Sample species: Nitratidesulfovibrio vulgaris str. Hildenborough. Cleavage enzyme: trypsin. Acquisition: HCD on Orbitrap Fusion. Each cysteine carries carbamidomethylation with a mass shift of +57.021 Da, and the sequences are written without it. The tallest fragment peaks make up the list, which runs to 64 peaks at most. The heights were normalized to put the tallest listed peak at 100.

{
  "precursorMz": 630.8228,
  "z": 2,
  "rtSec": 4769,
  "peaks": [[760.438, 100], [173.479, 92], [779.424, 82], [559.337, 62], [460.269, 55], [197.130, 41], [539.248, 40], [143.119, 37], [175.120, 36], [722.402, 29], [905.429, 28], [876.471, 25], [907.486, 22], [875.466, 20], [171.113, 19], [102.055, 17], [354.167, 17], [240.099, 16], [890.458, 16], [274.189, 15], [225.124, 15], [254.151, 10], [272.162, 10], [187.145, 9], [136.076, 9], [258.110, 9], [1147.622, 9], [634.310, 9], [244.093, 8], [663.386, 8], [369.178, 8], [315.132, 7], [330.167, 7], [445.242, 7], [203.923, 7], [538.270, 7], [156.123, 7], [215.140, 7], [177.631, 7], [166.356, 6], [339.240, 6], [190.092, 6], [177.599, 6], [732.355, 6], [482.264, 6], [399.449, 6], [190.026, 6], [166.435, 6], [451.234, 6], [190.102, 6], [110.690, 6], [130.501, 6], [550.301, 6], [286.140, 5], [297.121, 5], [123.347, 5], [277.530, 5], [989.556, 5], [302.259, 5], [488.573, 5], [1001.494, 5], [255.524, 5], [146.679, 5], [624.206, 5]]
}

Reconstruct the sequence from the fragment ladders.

The precursor's neutral mass is 1259.631 Da, given m/z 630.8228 and charge 2+.

The y ladder begins at 19.018 (water plus a proton) and is read from the C-terminus:
y1 175.120: +156.102 = R
y2 274.189: +99.069 = V
y3 460.269: +186.080 = W
y4 559.337: +99.068 = V
y5 722.402: +163.065 = Y
y6 779.424: +57.022 = G
y7 907.486: +128.062 = Q
Gap between the last y ion and the whole peptide (MH+): 353.15 = residues not identified by this step

For the b series, read from the N-terminus and start from a proton (1.007):
b(n) 225.124: +224.117 = residues not identified by this step
b(n) 354.167: +129.043 = E
b(n) 539.248: +185.081 = tentatively A + N, or G + Q, order unknown

Together the steps give [gap 224.117]EQGYVWVR, with each open stretch written as its mass.

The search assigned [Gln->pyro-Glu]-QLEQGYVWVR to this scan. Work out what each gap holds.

- [Gln->pyro-Glu]-QL: calculated 224.116, observed 224.117
The whole peptide comes to 1259.630 Da, against 1259.631 measured.

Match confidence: confident, 99%
Peak assignments: 779.42: y6, 559.34: y4, 460.27: y3, 197.13: a2, 539.25: b5, 175.12: y1, 722.40: y5, 907.49: y7, 102.06: imm E, 354.17: b3, 240.10: internal-EQ-H2O, 890.46: y7-NH3, 274.19: y2, 225.12: b2, 136.08: imm Y, 258.11: internal-EQ, 315.13: internal-EQG, 297.12: internal-EQG-H2O
Probably mixed in: LGTLDPLVFER, 2+, precursor 630.35. Ions: 171.11: b2, 272.16: b3, 451.23: y3, 550.30: y4, 663.39: y5, 760.44: y6, 875.47: y7